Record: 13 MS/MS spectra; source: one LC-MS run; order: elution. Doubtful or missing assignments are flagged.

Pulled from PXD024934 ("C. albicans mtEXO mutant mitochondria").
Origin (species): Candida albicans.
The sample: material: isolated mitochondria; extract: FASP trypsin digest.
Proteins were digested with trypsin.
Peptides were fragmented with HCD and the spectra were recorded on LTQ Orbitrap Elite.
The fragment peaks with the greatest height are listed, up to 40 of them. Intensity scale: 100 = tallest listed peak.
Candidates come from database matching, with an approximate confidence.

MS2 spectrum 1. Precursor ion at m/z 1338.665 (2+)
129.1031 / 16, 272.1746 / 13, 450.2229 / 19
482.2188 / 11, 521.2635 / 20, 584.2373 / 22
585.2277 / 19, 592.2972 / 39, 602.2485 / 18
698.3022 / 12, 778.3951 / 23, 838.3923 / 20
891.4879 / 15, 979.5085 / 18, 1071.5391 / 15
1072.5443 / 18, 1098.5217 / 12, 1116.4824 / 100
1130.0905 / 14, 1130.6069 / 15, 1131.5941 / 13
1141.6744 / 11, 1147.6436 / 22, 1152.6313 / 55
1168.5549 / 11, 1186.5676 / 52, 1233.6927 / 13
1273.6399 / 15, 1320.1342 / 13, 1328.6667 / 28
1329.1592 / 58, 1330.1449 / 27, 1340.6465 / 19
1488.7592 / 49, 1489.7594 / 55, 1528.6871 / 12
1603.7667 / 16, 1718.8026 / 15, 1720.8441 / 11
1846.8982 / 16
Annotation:
- 129.10: y1-H2O
- 450.22: y4
- 521.26: y5
- 584.24: b6-H2O
- 585.23: b6-NH3
- 592.30: y6
- 602.25: b6
- 698.30: b7-NH3
- 778.40: y8
- 891.49: y9
- 1071.54: b10
- 1072.54: y20²⁺
- 1130.61: y11-NH3
- 1147.64: y11
- 1168.55: b11-H2O
- 1186.57: b11
- 1328.67: precursor-H2O²⁺
- 1329.16: precursor-NH3²⁺
- 1488.76: y14
- 1489.76: y14 13C
- 1603.77: y15
- 1718.80: y16
- 1846.90: y17
Possible sequences: {"EATDNAILKDDPEDQKLSVAATSDK with an M+2 precursor": "99%"}
Modified residues: none; Chemical formula: C111H184N30O46; Matched intensity: 60%; Protein match: MICOS complex subunit MIC19 (CAALFM_C100450CA, A0A1D8PC73); Species: Candida albicans

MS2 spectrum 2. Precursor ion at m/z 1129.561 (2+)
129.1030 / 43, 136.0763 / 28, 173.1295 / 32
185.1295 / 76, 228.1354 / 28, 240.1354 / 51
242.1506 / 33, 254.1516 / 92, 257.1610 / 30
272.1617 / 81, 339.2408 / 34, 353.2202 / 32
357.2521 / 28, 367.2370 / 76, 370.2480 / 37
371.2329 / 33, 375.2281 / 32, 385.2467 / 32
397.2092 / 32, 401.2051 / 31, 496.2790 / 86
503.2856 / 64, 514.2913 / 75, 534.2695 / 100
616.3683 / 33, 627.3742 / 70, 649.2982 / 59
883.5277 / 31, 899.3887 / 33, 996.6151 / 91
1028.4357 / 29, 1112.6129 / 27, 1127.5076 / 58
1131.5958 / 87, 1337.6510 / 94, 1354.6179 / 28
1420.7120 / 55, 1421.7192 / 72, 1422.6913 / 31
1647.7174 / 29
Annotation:
- 129.10: y1-H2O
- 136.08: imm. Y
- 185.13: b2
- 228.14: int. VQ
- 254.15: b3-H2O
- 272.16: b3
- 357.25: a4
- 367.24: b4-H2O
- 371.23: int. ASIV
- 385.25: b4
- 397.21: y3
- 534.27: y4
- 649.30: y5
- 899.39: y7
- 1028.44: y8
- 1127.51: y9
- 1131.60: b10
- 1354.62: y11
Possible sequences: {"LASIVQEYNIVESYN[Deamidated]HYSK": "99%"}
Modified residues: deamidation on N15; Chemical formula: C102H152N24O34; Matched intensity: 47%; Protein match: Cytochrome b-c1 complex reductase subunit, mitochondrial (COR1, A0A1D8PP59); Species: Candida albicans

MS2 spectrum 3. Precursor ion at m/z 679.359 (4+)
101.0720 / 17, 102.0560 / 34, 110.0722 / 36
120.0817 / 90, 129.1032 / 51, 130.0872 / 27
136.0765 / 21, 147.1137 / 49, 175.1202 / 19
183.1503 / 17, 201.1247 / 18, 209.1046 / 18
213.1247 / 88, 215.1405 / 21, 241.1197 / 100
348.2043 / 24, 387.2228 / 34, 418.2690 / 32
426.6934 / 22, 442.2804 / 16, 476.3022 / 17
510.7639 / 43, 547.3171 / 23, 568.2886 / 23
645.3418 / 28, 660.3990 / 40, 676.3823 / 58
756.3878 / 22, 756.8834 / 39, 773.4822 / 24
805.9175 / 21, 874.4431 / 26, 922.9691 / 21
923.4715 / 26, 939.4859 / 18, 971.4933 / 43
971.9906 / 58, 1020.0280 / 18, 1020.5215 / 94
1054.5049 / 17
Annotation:
- 101.07: imm. Q
- 102.06: imm. E
- 110.07: imm. H
- 120.08: imm. F
- 129.10: y1-H2O
- 130.09: y1-NH3
- 147.11: y1
- 201.12: y4-NH3²⁺
- 209.10: int. HA
- 348.20: int. PIH
- 387.22: b7²⁺
- 418.27: y4
- 476.30: b4
- 547.32: y5
- 645.34: int. PIHAEP
- 660.40: y6
- 676.38: b6
- 756.39: y14²⁺
- 756.88: y14²⁺ 13C
- 773.48: y7
- 805.92: y15²⁺
- 922.97: y17²⁺
- 923.47: y17²⁺ 13C
- 971.49: y18²⁺
- 971.99: y18²⁺ 13C
- 1020.03: y19²⁺
Possible sequences: {"KPIHAEPPSFVEQSTAAEILETGIK and a sodium ion in place of a proton (+21.982 Da), position not fixed by the fragments": "40%"}

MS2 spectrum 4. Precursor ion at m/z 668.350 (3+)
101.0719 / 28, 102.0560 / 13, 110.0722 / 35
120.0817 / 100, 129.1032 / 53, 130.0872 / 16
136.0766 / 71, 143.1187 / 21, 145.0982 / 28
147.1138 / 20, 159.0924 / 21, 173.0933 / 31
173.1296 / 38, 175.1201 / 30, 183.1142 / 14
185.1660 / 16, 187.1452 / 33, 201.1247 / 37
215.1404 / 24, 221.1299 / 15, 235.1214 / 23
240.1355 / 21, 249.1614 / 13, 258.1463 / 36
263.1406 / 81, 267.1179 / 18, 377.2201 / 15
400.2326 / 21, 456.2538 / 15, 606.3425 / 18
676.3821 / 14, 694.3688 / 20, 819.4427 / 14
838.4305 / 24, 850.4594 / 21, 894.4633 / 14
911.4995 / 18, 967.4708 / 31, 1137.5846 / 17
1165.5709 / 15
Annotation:
- 102.06: imm. E
- 129.10: y1-H2O
- 130.09: y1-NH3
- 147.11: y1
- 819.44: y7
Possible sequences: {"TEELNGNVDIVC[Carbamidomethyl]IGDKVK": "30%", "GVITIPHTDNMFYLPQR with an M+1 precursor": "5%"}
The fragments do not clearly separate these candidates.

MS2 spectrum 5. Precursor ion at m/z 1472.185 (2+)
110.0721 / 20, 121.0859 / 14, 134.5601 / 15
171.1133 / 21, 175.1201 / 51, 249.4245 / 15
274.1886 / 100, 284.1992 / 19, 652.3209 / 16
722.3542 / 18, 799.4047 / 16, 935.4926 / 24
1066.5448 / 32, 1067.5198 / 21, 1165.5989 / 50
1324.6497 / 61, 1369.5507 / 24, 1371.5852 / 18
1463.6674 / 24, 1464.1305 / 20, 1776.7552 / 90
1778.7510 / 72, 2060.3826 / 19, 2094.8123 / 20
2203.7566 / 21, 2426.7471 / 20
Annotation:
- 110.07: imm. H
- 171.11: b2
- 175.12: y1
- 274.19: y2
- 284.20: b3
- 722.35: y6
- 935.49: b10
- 1066.54: b11
- 1165.60: b12
- 1369.55: y12
- 1776.76: y15
Possible sequences: {"GIILGDAAHSMVPFYGQGMNC[Carbamidomethyl]GFEDVR with an M+2 precursor": "90%"}
Modified residues: carbamidomethylation on C21; Chemical formula: C128H193N35O39S3; Matched intensity: 55%; Protein match: Kynurenine 3-monooxygenase (BNA4, Q5A7M3); Species: Candida albicans

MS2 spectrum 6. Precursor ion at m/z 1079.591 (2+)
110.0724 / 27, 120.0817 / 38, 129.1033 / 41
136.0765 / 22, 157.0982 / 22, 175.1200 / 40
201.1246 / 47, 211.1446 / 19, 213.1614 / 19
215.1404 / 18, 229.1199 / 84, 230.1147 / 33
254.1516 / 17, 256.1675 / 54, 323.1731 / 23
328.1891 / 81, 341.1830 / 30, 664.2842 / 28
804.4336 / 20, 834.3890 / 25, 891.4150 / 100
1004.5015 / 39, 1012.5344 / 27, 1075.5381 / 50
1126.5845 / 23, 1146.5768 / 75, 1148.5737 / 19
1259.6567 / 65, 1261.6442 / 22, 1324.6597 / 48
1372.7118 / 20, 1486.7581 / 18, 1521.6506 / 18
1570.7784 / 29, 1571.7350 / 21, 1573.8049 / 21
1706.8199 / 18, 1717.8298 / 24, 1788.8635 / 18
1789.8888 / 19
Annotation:
- 129.10: a2
- 157.10: b2
- 175.12: y1
- 201.12: int. IS
- 213.16: int. VI
- 215.14: int. IT
- 256.17: b3
- 664.28: y6
- 834.39: y8
- 891.42: y9
- 1004.50: y10
- 1075.54: y11
- 1146.58: y12
- 1259.66: y13
- 1573.80: y16
Possible sequences: {"GVVITNSNIIAAIGGISC[Carbamidomethyl]NAGR with an M+1 precursor": "65%", "GVVITN[Deamidated]SNIIAAIGGISC[Carbamidomethyl]NAGR": "25%"}
Either deamidation, or the instrument picked a heavier isotope.
Protein match: Long-chain fatty acid-CoA ligase (FAA4, A0A1D8PU56); Species: Candida albicans

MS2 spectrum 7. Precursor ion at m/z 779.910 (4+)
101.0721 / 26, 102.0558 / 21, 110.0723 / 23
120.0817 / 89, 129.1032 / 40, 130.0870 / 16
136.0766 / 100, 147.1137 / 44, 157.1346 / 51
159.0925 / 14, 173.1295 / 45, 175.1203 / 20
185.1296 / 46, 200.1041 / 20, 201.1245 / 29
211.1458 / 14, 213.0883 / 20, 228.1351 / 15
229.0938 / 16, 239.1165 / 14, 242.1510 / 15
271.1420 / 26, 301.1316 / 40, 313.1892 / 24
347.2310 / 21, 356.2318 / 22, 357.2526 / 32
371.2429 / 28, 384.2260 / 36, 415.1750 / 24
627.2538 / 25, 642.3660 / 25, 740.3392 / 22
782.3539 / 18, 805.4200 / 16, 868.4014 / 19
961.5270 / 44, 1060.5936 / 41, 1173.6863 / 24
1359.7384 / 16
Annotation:
- 101.07: imm. Q
- 102.06: imm. E
- 110.07: imm. H
- 120.08: imm. F
- 129.10: y1-H2O
- 130.09: y1-NH3
- 136.08: imm. Y
- 147.11: y1
- 301.13: b2
- 357.25: y3
- 415.18: b3
- 627.25: b5
- 740.34: b6
- 868.40: b7
- 1359.74: y12
Possible sequences: {"YHNPDIQFTVNNITVESESELSKLPLK with an M+1 precursor": "85%"}
Modified residues: none; Chemical formula: C139H219N35O46; Matched intensity: 46%; Protein match: Mitochondrial 54S ribosomal protein MRP49 (CAALFM_C702120CA, Q5AH35); Species: Candida albicans

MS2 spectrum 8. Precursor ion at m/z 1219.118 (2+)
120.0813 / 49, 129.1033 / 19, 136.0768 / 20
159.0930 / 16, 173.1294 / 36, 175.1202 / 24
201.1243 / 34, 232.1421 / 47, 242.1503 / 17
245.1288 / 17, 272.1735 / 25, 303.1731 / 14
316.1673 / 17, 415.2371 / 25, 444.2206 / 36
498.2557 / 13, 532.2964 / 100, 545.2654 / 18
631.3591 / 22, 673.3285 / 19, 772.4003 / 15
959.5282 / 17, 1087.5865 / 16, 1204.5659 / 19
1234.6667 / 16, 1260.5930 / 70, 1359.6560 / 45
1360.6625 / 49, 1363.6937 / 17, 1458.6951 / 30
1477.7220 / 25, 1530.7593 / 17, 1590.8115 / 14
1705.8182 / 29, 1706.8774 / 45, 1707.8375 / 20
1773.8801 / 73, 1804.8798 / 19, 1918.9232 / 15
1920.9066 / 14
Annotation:
- 120.08: imm. F
- 173.13: a2
- 175.12: y1
- 201.12: b2
- 232.14: y2
- 245.13: int. FP
- 316.17: int. PFA
- 415.24: int. PFAV
- 444.22: y4
- 498.26: b5-H2O
- 545.27: y5
- 673.33: y6
- 772.40: y7
- 1260.59: y12
- 1359.66: y13
- 1360.66: y13 13C
- 1458.70: y14
- 1773.88: y17
Possible sequences: {"SIIDSFPFAVVGSTNEVQTPDGR with an M+1 precursor": "99%"}
Modified residues: none; Chemical formula: C107H166N28O37; Matched intensity: 55%; Protein match: Cell division control protein 3 (CDC3, P39826); Species: Candida albicans

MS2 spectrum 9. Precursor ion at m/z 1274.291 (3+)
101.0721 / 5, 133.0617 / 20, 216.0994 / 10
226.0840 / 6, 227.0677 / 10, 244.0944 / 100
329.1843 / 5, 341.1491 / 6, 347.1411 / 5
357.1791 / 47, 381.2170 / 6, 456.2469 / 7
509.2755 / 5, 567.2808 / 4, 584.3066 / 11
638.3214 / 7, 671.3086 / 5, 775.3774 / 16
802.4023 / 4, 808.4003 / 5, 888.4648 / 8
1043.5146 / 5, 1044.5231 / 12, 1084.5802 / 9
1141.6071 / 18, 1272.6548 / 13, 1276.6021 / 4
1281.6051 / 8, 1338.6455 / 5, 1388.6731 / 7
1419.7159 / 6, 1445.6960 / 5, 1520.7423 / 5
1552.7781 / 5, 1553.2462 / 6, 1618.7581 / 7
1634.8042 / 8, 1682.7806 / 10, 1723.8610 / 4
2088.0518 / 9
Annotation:
- 101.07: imm. Q
- 216.10: a2
- 226.08: b2-H2O
- 227.07: b2-NH3
- 244.09: b2
- 329.18: a3
- 341.15: int. PEN
- 347.14: int. MSQ
- 357.18: b3
- 381.22: y3
- 456.25: b4
- 509.28: y4
- 567.28: b6-NH3
- 584.31: b6
- 638.32: y5
- 775.38: y6
- 888.46: y7
- 1043.51: b10
- 1044.52: y18²⁺
- 1084.58: y9
- 1141.61: y10
- 1272.65: y11
- 1281.61: y23²⁺
- 1388.67: y25²⁺
- 1419.72: y12
- 1552.78: y28²⁺
- 1634.80: y14
- 2088.05: y18
Possible sequences: {"DQLVGAMSQITIGNSSEPENLNTFMGPVIHEQSFK with an M+2 precursor": "85%", "DQLVGAMSQITIGN[Deamidated]SSEPENLNTFMGPVIHEQSFK with an M+1 precursor": "10%"}
Either deamidation, or the instrument picked a heavier isotope.
Modified residues: none; Chemical formula: C165H260N44O56S2; Matched intensity: 82%; Protein match: Multifunctional fusion protein (PUT2, Q5AK46); Species: Candida albicans

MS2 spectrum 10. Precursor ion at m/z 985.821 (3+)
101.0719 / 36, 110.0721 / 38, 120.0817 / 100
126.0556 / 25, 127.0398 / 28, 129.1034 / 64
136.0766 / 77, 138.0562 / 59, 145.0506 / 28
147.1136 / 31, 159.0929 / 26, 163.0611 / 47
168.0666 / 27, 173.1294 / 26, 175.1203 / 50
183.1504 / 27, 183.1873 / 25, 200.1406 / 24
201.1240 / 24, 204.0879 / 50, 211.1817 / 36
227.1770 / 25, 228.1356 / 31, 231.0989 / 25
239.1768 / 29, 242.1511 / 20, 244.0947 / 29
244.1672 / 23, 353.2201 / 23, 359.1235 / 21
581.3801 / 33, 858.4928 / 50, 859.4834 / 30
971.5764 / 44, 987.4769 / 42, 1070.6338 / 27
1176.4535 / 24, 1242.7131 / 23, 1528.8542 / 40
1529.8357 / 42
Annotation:
- 120.08: imm. F
- 136.08: imm. Y
- 175.12: y1
- 231.10: b2
- 581.38: y5
- 858.49: y7
- 971.58: y8
- 1070.63: y9
- 1176.45: b10-NH3
- 1242.71: y11
Possible sequences: {"TELNFNNNDMPYSTATAVLNYPLPVR with an M+1 precursor": "50%", "TELNFNNN[Deamidated]DMPYSTATAVLNYPLPVR": "10%", "TELNFN[Deamidated]NNDMPYSTATAVLNYPLPVR": "10%", "TELNFNN[Deamidated]NDMPYSTATAVLNYPLPVR": "10%"}
Either deamidation, or the instrument picked a heavier isotope.

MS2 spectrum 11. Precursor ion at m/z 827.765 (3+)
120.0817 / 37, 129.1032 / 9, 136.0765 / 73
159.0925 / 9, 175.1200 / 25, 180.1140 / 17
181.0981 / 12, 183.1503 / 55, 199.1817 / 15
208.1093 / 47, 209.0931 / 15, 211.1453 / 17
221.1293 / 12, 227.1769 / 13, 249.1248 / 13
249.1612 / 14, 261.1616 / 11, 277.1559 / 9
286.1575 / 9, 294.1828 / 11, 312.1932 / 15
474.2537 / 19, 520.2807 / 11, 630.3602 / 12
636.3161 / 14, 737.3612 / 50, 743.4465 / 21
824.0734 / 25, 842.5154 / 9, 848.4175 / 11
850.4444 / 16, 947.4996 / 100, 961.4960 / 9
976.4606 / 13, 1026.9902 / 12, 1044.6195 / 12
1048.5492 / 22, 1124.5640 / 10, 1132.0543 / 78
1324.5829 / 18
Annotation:
- 136.08: imm. Y
- 175.12: y1
- 199.18: a2
- 227.18: b2
- 630.36: y5
- 743.45: y6
- 1044.62: y9
Possible sequences: {"LLSSNPNPSSSTSYSTLINDLIR with an M+2 precursor": "55%"}

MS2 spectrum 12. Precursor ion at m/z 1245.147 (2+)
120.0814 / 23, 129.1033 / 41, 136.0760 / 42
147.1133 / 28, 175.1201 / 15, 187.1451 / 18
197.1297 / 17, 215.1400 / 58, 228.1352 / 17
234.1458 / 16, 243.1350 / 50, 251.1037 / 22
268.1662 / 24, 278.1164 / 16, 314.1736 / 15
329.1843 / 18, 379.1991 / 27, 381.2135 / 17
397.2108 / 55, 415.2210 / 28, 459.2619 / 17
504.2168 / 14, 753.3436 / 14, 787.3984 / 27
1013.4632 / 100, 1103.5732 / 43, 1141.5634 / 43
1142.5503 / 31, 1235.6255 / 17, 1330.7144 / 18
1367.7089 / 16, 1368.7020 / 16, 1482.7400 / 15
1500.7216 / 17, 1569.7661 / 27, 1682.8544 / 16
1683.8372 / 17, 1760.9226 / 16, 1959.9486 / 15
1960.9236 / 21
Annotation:
- 120.08: imm. F
- 129.10: y1-H2O
- 136.08: imm. Y
- 147.11: y1
- 215.14: a2
- 228.14: int. IN
- 234.15: y2
- 243.14: b2
- 278.12: int. NY
- 314.17: b3
- 329.18: int. TIN
- 381.21: y3
- 397.21: b4-H2O
- 415.22: b4
- 753.34: y6
- 787.40: b7-H2O
- 1013.46: y8
- 1141.56: y9
- 1235.63: precursor-NH3²⁺
- 1367.71: y11
- 1368.70: y11 13C
- 1482.74: y12
- 1569.77: y13
- 1682.85: y14
- 1959.95: y16
Possible sequences: {"ELATINYLSDLIKPYNEEFSK with an M+2 precursor": "99%"}
Modified residues: none; Chemical formula: C114H175N25O37; Matched intensity: 70%; Protein match: 5'-deoxynucleotidase (CAALFM_CR03020CA, Q5A1X9); Species: Candida albicans

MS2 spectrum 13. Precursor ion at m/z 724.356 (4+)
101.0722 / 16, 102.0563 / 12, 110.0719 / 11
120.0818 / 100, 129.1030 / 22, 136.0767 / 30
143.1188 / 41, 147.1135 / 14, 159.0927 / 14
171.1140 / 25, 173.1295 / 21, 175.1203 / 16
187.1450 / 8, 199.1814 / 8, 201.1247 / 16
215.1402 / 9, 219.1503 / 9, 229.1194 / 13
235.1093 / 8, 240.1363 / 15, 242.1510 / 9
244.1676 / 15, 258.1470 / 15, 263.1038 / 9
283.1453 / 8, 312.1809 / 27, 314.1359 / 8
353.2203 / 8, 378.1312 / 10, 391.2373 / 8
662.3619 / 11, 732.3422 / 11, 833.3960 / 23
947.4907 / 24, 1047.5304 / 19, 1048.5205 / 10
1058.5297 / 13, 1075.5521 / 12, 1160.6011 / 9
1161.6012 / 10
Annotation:
- 101.07: imm. Q
- 102.06: imm. E
- 110.07: imm. H
- 120.08: imm. F
- 143.12: a2
- 171.11: b2
- 175.12: y1
- 187.15: int. IT-CO
- 201.12: int. EV-CO
- 215.14: int. IT
- 229.12: int. EV
- 235.11: int. FD-CO
- 263.10: int. FD
- 312.18: y2
- 314.14: int. PSE
- 378.13: int. FDD
- 732.34: y6
- 833.40: y7
- 1047.53: y9
Possible sequences: {"AVPSEVN[Deamidated]EQGFVFDDVITITGTFDHR": "65%", "AVPSEVNEQ[Deamidated]GFVFDDVITITGTFDHR": "15%", "AVPSEVNEQGFVFDDVITITGTFDHR with an M+1 precursor": "10%"}
Either deamidation, or the instrument picked a heavier isotope.
Protein match: Acetyltransferase component of pyruvate dehydrogenase complex (LAT1, Q5AGX8); Species: Candida albicans